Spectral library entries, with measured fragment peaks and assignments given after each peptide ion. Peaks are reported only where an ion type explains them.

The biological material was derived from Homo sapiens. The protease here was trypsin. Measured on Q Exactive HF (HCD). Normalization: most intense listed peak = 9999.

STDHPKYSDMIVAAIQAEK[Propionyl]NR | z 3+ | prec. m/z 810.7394
171.114; 1144 <int VA>
175.120; 3691 <y1>
242.150; 2438 <int IQ>
289.162; 1771 <y2>
441.174; 1144 <b4>
473.287; 2113 <y3>
581.747; 2379 <b10++>
602.326; 3962 <y4>
638.288; 2939 <b11++>
673.365; 8329 <y5>
687.822; 1755 <b12++>
723.342; 3122 <b13++>
758.863; 1410 <b14++>
783.411; 1455 <y6-H2O>
784.401; 2242 <y6-NH3>
801.422; 9999 <y6>
914.510; 6513 <y7>
985.544; 6127 <y8>
1056.584; 6728 <y9>
1155.651; 3618 <y10>
1162.479; 2510 <b10>
1275.563; 2267 <b11>
1374.635; 1164 <b12>
1516.706; 1197 <b14>
ID confidence: 90%